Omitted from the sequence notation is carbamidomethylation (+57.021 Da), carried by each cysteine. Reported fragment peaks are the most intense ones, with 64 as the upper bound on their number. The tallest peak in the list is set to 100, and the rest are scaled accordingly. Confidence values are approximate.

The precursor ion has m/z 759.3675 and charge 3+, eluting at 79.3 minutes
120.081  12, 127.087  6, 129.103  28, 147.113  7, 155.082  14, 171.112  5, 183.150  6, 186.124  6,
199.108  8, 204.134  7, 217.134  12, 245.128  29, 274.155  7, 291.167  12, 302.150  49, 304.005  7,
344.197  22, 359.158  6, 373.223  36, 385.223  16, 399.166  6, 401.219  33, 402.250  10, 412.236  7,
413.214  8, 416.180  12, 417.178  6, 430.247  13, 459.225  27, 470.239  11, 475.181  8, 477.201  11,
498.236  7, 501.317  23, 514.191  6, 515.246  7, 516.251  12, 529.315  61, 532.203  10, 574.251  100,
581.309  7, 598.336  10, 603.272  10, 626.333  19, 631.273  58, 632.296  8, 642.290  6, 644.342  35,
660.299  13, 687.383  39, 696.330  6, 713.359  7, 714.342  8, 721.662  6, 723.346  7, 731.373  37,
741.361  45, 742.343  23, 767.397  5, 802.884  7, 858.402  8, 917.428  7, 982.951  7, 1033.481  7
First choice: LPTMTQGSSESFDKEAYLSGK
Estimated confidence: probable
Precursor error: +5.6 ppm; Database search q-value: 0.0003; Measured neutral mass: 2275.081 Da; Order taken from the database: L1-P2, T5-Q6, G7-K14, E15-L18
Annotated peaks:
120.081,imm. F
129.103,y1-H2O
147.113,y1
183.150,a2
186.124,y2-H2O
204.134,y2
291.167,y3
767.397,y7
802.884,y15++
858.402,y16-NH3++
917.428,y17++
982.951,y18++
1033.481,y19++

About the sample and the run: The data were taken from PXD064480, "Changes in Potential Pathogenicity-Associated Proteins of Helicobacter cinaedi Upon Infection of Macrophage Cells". Organism(s): Helicobacter cinaedi CCUG 18818 = ATCC BAA-847. Experimental condition: strain: ATCC BAA-847. Proteolysis was carried out with trypsin. Instrument used: Q Exactive HF.